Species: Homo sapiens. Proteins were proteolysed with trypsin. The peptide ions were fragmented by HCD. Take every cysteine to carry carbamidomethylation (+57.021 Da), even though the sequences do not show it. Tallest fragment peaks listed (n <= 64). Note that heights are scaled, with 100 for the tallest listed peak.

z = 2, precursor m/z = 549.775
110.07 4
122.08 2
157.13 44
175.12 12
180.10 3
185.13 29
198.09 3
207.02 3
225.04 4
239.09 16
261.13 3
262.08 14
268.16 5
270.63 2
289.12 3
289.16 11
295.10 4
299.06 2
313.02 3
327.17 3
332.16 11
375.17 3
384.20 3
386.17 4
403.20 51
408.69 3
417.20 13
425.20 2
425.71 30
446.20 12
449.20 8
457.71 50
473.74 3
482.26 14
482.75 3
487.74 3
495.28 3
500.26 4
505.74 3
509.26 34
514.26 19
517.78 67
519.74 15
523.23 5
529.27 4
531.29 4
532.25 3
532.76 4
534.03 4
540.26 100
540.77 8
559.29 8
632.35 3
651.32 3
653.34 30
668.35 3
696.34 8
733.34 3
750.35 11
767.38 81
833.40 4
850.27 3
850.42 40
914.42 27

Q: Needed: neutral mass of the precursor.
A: By the relation M = (m/z − 1.00728) × 2, M is 1097.535 Da.

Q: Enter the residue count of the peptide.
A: Number of residues: 9.

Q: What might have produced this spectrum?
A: ALM(ox)NLHNNR
Confidence: 0.99

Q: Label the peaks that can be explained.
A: 540.26 = y4 | 767.38 = y6 | 517.78 = prec-CH4SO²⁺ | 403.20 = y3 | 457.71 = y7²⁺ | 157.13 = a2 | 850.42 = y7-CH4SO | 425.71 = y7-CH4SO²⁺ | 653.34 = y5 | 185.13 = b2 | 914.42 = y7 | 514.26 = y8²⁺ | 262.08 = internal M(ox)N | 482.26 = y8-CH4SO²⁺ | 446.20 = b4 | 175.12 = y1 | 332.16 = b3 | 289.16 = y2 | 540.77 = prec-H2O²⁺ | 559.29 = b5 | 449.20 = y7-NH3²⁺ | 696.34 = b6 | 268.16 = b3-CH4SO | 523.23 = y4-NH3 | 531.29 = a5 | 386.17 = y3-NH3 | 110.07 = immonium H | 384.20 = y6²⁺ | 375.17 = internal LM(ox)N | 632.35 = b6-CH4SO | 668.35 = a6 | 327.17 = y5²⁺ | 505.74 = y8-NH3²⁺ | 261.13 = internal LM(ox) | 270.63 = y4²⁺